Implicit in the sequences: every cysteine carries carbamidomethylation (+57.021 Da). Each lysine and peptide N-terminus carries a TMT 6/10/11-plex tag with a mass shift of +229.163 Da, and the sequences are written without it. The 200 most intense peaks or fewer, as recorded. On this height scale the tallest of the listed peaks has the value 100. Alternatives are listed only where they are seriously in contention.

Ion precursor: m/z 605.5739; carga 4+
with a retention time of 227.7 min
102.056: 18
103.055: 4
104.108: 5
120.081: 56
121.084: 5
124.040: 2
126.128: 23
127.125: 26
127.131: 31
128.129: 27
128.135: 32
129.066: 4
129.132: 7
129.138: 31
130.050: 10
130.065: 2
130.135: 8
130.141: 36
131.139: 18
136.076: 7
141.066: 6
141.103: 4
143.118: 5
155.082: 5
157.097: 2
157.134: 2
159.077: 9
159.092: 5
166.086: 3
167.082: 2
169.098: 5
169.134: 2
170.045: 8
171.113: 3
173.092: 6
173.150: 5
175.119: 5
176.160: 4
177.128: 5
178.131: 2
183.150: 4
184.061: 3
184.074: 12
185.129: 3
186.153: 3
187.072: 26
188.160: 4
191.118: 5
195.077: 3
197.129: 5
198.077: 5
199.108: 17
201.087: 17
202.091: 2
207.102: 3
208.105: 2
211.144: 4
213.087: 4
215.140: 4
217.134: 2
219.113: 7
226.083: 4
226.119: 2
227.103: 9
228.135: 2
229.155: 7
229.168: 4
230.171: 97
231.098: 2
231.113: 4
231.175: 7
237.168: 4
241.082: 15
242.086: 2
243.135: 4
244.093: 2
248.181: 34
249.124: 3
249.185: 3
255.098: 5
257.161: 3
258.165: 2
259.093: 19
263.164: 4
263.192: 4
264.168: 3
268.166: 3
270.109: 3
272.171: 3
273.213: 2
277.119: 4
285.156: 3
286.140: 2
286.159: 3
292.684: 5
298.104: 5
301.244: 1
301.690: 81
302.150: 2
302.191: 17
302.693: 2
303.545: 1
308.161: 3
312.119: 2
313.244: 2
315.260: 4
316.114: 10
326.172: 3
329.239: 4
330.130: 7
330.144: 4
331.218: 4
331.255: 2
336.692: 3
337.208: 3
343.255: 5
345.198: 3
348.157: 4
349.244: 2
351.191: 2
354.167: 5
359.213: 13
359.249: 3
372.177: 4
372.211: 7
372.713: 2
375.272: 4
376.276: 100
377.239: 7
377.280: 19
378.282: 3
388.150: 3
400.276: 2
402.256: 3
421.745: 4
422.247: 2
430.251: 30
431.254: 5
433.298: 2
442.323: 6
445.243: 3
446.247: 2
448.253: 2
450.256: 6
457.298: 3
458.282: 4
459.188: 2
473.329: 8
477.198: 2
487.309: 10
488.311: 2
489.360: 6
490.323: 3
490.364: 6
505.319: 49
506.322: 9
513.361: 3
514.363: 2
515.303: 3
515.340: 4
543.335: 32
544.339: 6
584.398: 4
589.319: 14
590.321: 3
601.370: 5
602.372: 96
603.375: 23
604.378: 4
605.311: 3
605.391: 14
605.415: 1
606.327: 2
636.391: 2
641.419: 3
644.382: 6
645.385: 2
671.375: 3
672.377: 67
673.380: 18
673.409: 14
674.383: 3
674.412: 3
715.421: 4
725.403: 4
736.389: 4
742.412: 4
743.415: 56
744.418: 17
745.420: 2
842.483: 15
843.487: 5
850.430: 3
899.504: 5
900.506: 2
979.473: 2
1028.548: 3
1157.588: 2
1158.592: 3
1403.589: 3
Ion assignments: 376.276 (y1+), 230.171 (whole tag), 602.372 (y3+), 301.690 (y3++), 672.377 (b4+), 120.081 (F immonium), 743.415 (b5+), 505.319 (y2+), 130.141 (reporter ion), 543.335 (b3+), 128.135 (reporter ion), 129.138 (reporter ion), 127.131 (reporter ion), 430.251 (b2+), 128.129 (reporter ion), 127.125 (reporter ion), 187.072 (internal GE), 603.375 (y3+ 13C), 126.128 (reporter ion), 377.280 (y1+ 13C), 259.093 (internal EE), 673.380 (b4+ 13C), 131.139 (reporter ion), 102.056 (E immonium), 199.108 (internal PE-CO), 302.191 (y3++ 13C), 744.418 (b5+ 13C), 201.087 (internal EA), 842.483 (b6+), 241.082 (internal EE-H2O), 673.409 (y4+), 359.213 (b1+), 316.114 (internal GEE), 487.309 (y2-H2O+), 506.322 (y2+ 13C), 227.103 (internal PE), 159.077 (internal GE-CO), 130.135 (reporter ion), 129.132 (reporter ion), 231.175 (whole tag 13C), 330.130 (internal AEE), 219.113 (internal FA), 544.339 (b3+ 13C), 644.382 (a4+), 173.092 (internal EA-CO), 431.254 (b2+ 13C), 191.118 (internal FA-CO), 354.167 (internal EEL-H2O), 292.684 (y3-H2O++), 899.504 (b7+), 298.104 (internal GEE-H2O), 143.118 (internal AV-CO), 169.098 (internal AP), 121.084 (F immonium 13C), 843.487 (b6+ 13C), 515.340 (a3+), 243.135 (internal LE), 715.421 (a5+), 348.157 (internal EFA), 215.140 (internal LE-CO), 277.119 (internal EF), 372.177 (internal EEL), 725.403 (b5-H2O+), 604.378 (y3+ 13C2), 141.103 (internal AP-CO), 331.218 (a1+), 330.144 (internal EFA-H2O), 674.412 (y4+ 13C), 249.124 (internal EF-CO), 1028.548 (b8+), 402.256 (a2+), 359.249 (y1-NH3+), 171.113 (internal AV), 185.129 (internal AL), 674.383 (b4+ 13C2), 378.282 (y1+ 13C2), 337.208 (y4++), 157.134 (internal AL-CO), 745.420 (b5+ 13C2), 157.097 (internal VG), 645.385 (a4+ 13C), 900.506 (b7+ 13C), 228.135 (internal AVG), 286.140 (internal VGE), 202.091 (internal EA 13C), 231.098 (internal EE-CO), 242.086 (internal EE-H2O 13C), 1157.588 (b9+), 312.119 (internal AEE-H2O), 477.198 (internal EEFA), 488.311 (y2-H2O+ 13C), 302.693 (y3++ 13C2)
Peptide: EALEAVGEEFAEELAPEK
Posterior probability: 99%
Formula: C102[13C]8H173N21[15N]2O37; Precursor mass error: +3.8 ppm; Backbone bonds with an ion: 13 of 17; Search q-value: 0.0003; Measured neutral mass: 2418.266 Da

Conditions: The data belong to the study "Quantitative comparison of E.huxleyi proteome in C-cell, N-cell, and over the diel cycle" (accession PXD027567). Sample from Emiliania huxleyi. Digest: trypsin. MS/MS on Q Exactive HF, fragmentation by HCD.